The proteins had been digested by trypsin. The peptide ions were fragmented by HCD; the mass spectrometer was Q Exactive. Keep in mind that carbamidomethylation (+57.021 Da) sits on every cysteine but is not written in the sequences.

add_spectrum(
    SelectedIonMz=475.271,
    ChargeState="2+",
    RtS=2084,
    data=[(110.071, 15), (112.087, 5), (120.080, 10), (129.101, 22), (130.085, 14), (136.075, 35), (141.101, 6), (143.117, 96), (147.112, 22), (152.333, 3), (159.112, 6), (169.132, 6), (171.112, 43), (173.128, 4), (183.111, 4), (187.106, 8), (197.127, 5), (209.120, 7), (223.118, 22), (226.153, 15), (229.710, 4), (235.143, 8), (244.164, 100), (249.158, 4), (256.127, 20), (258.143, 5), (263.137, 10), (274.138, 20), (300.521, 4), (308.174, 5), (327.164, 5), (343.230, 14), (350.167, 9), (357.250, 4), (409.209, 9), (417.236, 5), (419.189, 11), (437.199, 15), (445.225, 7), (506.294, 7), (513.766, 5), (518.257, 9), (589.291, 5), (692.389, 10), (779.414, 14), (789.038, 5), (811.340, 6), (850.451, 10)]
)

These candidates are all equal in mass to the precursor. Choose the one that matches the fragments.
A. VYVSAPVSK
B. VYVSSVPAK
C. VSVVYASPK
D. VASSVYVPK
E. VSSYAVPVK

Choose D, VASSVYVPK.

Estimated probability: 0.99
Ion assignments:
  129.101 y1-H2O
  130.085 y1-NH3
  136.075 imm(Y)
  143.117 a2
  147.112 y1
  159.112 SV-CO internal
  169.132 VP-CO internal
  171.112 b2
  187.106 SV internal
  197.127 VP internal
  226.153 y2-H2O
  235.143 VY-CO internal
  244.164 y2
  256.127 SSV-H2O internal
  258.143 b3
  263.137 VY internal
  274.138 SSV internal
  327.164 b4-H2O
  343.230 y3
  350.167 SVY internal
  437.199 SSVY internal
  506.294 y4
  589.291 b6-H2O
  692.389 y6
  779.414 y7
  850.451 y8